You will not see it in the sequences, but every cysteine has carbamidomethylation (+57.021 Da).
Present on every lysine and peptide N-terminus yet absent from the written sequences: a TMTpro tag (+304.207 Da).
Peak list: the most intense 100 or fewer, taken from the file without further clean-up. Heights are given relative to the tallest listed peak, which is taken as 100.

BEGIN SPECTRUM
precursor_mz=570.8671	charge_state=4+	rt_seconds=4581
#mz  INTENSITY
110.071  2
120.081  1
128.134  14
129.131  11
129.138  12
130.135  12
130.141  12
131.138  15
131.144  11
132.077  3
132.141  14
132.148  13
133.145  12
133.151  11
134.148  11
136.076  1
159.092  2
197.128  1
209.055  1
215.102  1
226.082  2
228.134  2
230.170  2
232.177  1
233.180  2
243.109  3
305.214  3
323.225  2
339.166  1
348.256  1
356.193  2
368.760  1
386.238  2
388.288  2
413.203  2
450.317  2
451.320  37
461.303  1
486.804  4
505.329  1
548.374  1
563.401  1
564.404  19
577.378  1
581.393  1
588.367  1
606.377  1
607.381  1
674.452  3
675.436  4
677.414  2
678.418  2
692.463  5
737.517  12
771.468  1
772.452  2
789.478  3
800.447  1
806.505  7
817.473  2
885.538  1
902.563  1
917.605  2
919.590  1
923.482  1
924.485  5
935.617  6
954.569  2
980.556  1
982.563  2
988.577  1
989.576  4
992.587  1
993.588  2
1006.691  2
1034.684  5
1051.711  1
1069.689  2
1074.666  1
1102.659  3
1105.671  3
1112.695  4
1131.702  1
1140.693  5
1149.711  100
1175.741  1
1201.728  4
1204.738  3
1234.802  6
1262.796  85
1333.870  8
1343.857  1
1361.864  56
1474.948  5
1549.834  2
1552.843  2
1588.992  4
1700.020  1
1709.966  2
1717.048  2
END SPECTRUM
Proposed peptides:
1. KPTVDLVINQLK, very strong, 99%
Chemical formula: C86[13C]21H185N19[15N]6O27
Calculated mass: 2279.4398 Da
Precursor error: -0.2 ppm
Protein: Sacsin (Sacs, D4A1D3)
Organism: Rattus norvegicus
Measured neutral mass: 2279.439 Da
Order not shown by the fragments: P2-T3
Annotation:
tag reporter: 128.13
tag reporter: 129.13
tag reporter: 129.14
tag reporter: 130.14
tag reporter: 130.14
tag reporter: 131.14
tag reporter: 131.14
tag reporter: 132.14
tag reporter: 132.15
tag reporter: 133.15
tag reporter: 133.15
tag reporter: 134.15
int. VD: 215.10
int. IN: 228.13
int. NQ: 243.11
whole tag: 305.21
int. INQ: 356.19
int. PTVD: 413.20
y1: 451.32
y2: 564.40
y3-H2O: 674.45
y3-NH3: 675.44
y3: 692.46
b1: 737.52
y4-NH3: 789.48
y4: 806.51
y5-NH3: 902.56
b3-H2O: 917.61
y5: 919.59
b3: 935.62
a4: 1006.69
b4: 1034.68
b5-H2O: 1131.70
b5: 1149.71
a6: 1234.80
b6: 1262.80
a7: 1333.87
b7-H2O: 1343.86
b7: 1361.86
b8: 1474.95
b9: 1588.99
b10-NH3: 1700.02
b10: 1717.05

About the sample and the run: Organism of origin: Rattus norvegicus. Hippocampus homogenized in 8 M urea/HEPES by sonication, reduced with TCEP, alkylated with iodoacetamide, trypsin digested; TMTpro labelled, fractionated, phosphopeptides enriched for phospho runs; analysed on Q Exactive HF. Sample conditions: material: hippocampus; time: aged (70 weeks old at start); tmt mix: ethanol gavage and water gavage rats; fraction: 19. Digestion: trypsin. The peptides were measured on Q Exactive HF.